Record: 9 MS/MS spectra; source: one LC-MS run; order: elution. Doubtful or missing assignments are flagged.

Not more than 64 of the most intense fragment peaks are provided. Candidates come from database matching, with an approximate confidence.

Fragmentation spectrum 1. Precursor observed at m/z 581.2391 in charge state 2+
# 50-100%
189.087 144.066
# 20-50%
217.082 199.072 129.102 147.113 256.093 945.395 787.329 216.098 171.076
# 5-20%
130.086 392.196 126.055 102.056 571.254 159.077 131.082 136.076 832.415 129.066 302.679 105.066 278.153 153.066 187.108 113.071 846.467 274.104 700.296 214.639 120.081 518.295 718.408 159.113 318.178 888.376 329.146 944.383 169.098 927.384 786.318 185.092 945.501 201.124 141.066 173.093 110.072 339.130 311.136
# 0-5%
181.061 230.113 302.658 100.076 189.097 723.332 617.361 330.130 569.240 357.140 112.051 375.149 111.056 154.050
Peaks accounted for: Imm-E (102.06), y1-H2O+ (129.10), y1-NH3+ (130.09), int(TG-CO) (131.08), Imm-Y (136.08), int(TG-H2O) (141.07), y1+ (147.11), int(TG) (159.08), a2+ (189.09), b2-H2O+ (199.07), b2+ (217.08), b3-H2O+ (256.09), b3+ (274.10), b4-H2O+ (357.14), b4+ (375.15), y4+ (571.25), y5+ (700.30), y6-CH4SO+ (723.33), y6+ (787.33), y7+ (888.38), y8-H2O+ (927.38), y8+ (945.40)
Peptide candidates:
1) DTGTSEYNM[Oxidation]K - 99%
Monoisotopic mass: 1160.4656 Da
Precursor neutral mass: 1160.464 Da

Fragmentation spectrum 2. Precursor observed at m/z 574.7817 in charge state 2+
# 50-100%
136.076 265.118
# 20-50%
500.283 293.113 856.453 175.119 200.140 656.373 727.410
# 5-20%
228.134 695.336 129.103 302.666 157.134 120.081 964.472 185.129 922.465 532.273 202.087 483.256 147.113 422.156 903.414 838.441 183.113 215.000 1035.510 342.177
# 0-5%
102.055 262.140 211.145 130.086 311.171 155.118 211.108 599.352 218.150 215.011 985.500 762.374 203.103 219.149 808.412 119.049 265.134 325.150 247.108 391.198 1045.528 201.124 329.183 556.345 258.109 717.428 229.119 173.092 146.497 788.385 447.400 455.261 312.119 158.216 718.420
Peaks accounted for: Imm-E (102.06), Imm-Y (136.08), y1+ (175.12), int(ID-CO) (201.12), int(PI) (211.15), int(AGV) (228.13), int(ID) (229.12), int(EAG) (258.11), a2+ (265.12), b2+ (293.11), b3+ (422.16), y4-NH3+ (483.26), y4+ (500.28), y5+ (599.35), y6+ (656.37), y7+ (727.41), y8-H2O+ (838.44), y8+ (856.45), y9+ (985.50)
Peptide candidates:
1) YEEAGVPIDR - 95%
Monoisotopic mass: 1147.5510 Da
Precursor neutral mass: 1147.549 Da

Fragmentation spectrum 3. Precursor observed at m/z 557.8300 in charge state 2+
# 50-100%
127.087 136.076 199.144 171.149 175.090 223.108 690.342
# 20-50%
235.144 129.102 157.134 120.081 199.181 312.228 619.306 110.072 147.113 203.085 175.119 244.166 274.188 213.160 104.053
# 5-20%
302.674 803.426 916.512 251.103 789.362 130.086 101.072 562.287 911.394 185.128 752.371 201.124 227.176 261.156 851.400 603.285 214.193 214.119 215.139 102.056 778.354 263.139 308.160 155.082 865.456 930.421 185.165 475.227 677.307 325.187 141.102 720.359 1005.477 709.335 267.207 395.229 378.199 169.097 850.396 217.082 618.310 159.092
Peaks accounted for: y1-H2O+ (129.10), y1-NH3+ (130.09), y1+ (147.11), a2+ (171.15), b2+ (199.14), b3+ (312.23), y4+ (378.20), y6+ (562.29), y7+ (619.31), y8+ (690.34), y9+ (803.43), y10+ (916.51)
Peptide candidates:
1) VVLIAGPSSSGK - 99%
Monoisotopic mass: 1113.6394 Da
Precursor neutral mass: 1113.645 Da

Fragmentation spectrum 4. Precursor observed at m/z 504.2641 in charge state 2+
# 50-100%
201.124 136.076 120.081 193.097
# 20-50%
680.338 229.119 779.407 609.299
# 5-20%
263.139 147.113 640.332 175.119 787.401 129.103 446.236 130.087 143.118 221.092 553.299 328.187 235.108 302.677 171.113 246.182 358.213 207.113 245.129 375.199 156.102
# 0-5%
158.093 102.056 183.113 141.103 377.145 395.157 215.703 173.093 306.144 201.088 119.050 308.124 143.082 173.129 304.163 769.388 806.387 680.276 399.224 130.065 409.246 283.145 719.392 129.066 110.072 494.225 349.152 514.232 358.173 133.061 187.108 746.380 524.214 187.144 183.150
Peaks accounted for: a1+ (102.06), Imm-Y (136.08), int(AA) (143.08), int(VA-CO) (143.12), y1-NH3+ (158.09), int(VA) (171.11), int(AE-CO) (173.09), y1+ (175.12), int(AE) (201.09), a2+ (201.12), int(AY-CO) (207.11), b2+ (229.12), int(AY) (235.11), y2+ (304.16), int(AYA) (306.14), b3+ (328.19), y3-NH3+ (358.17), y3+ (375.20), b4+ (399.22), y4+ (446.24), y5+ (609.30), y6+ (680.34), y7+ (779.41)
Peptide candidates:
1) EVVAYAAER - 95%
Monoisotopic mass: 1006.5084 Da
Precursor neutral mass: 1006.514 Da

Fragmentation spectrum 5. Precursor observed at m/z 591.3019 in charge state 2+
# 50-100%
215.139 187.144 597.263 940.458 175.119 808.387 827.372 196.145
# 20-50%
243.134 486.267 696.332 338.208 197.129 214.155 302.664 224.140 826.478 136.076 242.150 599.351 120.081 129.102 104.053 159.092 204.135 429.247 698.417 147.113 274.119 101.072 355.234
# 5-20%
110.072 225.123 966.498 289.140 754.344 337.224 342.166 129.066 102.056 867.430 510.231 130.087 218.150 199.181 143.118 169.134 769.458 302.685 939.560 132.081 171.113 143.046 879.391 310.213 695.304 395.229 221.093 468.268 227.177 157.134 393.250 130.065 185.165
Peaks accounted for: a1+ (101.07), Imm-M (104.05), Imm-Y (136.08), y1+ (175.12), a2+ (214.16), b2-H2O+ (224.14), b2-NH3+ (225.12), b2+ (242.15), b3-H2O+ (337.22), b3-NH3+ (338.21), b3+ (355.23), b4-H2O+ (468.27), y4+ (510.23), y5+ (597.26), y6+ (696.33), y7+ (827.37), y8+ (940.46)
Peptide candidates:
1) QLLMVSGYDR - 95%
Monoisotopic mass: 1180.5910 Da
Precursor neutral mass: 1180.589 Da

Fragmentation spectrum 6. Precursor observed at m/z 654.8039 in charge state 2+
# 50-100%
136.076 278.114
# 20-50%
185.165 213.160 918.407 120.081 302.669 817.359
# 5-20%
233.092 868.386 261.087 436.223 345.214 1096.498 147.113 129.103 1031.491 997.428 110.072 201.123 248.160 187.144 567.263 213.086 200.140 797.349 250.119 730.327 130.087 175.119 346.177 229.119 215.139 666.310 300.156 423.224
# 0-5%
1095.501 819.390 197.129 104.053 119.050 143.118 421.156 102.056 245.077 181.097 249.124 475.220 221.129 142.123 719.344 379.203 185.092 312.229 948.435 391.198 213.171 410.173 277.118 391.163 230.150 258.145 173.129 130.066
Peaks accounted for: Imm-M (104.05), y1-H2O+ (129.10), y1-NH3+ (130.09), Imm-Y (136.08), y1+ (147.11), int(IT-CO) (187.14), int(IT-H2O) (197.13), int(IT) (215.14), y2-H2O+ (230.15), y2+ (248.16), a2+ (250.12), b2-NH3+ (261.09), b2+ (278.11), y3+ (379.20), b3+ (391.20), int(MGMT) (421.16), y4+ (436.22), b4-NH3+ (475.22), y5+ (567.26), y6+ (730.33), y7+ (817.36), y8+ (918.41), y9+ (1031.49)
Peptide candidates:
1) YNITSYMGMTK - 99%
Monoisotopic mass: 1307.5890 Da
Precursor neutral mass: 1307.593 Da

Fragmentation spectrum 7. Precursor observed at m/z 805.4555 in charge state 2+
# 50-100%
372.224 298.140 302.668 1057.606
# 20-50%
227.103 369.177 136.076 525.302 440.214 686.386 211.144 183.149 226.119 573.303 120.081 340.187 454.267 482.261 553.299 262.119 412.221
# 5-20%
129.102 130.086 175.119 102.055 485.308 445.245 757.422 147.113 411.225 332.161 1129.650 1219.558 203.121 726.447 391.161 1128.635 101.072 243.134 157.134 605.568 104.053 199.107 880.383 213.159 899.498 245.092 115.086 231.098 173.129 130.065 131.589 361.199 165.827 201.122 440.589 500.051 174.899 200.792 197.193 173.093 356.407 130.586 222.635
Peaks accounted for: Imm-Q (101.07), Imm-E (102.06), y1-H2O+ (129.10), y1-NH3+ (130.09), Imm-Y (136.08), y1+ (147.11), a2+ (183.15), b2+ (211.14), int(PEA) (298.14), int(APY) (332.16), b3+ (340.19), int(PEAA) (369.18), y3+ (372.22), b4+ (411.23), int(PEAAA) (440.21), int(PYAI) (445.25), a5+ (454.27), b5+ (482.26), y4+ (485.31), a6+ (525.30), b6+ (553.30), int(PYAIQ) (573.30), int(PYAIQI) (686.39), y6+ (726.45), y9+ (1057.61), y10+ (1128.64)
Peptide candidates:
1) LPEAAAPYAIQIPQK - 98%
Monoisotopic mass: 1608.8875 Da
Precursor neutral mass: 1608.896 Da

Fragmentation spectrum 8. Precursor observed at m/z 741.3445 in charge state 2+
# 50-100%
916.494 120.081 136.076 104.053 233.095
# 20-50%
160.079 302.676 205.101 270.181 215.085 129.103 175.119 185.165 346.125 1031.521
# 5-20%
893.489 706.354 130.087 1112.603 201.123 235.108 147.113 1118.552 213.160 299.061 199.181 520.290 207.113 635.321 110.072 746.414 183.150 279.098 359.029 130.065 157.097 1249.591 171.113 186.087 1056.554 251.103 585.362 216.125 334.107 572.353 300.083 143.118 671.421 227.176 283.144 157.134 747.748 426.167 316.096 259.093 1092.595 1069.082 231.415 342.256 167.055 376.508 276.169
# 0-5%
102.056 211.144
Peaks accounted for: Imm-M (104.05), y1+ (175.12), a2+ (205.10), b2-H2O+ (215.09), b2+ (233.10), y2+ (276.17), int(MSD-H2O) (316.10), int(MSD) (334.11), b3-H2O+ (346.13), y4+ (520.29), y5+ (635.32), y6+ (706.35), y8+ (916.49), y9+ (1031.52), y10+ (1118.55), y11+ (1249.59)
Peptide candidates:
1) MTMSDPIADMLTR - 99%
Monoisotopic mass: 1480.6724 Da
Precursor neutral mass: 1480.674 Da

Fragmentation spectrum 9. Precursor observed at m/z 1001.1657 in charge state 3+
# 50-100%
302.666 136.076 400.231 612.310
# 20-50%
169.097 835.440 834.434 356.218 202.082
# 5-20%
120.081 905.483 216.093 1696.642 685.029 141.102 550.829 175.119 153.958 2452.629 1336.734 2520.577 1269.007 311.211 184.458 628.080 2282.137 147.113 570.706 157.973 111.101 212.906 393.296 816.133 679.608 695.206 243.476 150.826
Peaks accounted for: -
Peptide candidates: unassigned
Precursor neutral mass: 3000.475 Da

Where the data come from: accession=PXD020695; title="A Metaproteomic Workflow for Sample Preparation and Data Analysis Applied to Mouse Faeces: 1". Faecal microbial cells extracted in phosphate/Tween buffer, SDS lysis with bead beating, acetone/methanol precipitation, LysC/trypsin digestion, C18 StageTips; EASY-nLC 1200 with 20 cm C18 column, 113 min gradient, Q Exactive HF top-12 DDA with HCD. Conditions of this sample: organism: mouse gut metagenome; material: faeces. Proteolysis was carried out with trypsin. Precursors were fragmented using HCD; instrument: Q Exactive HF.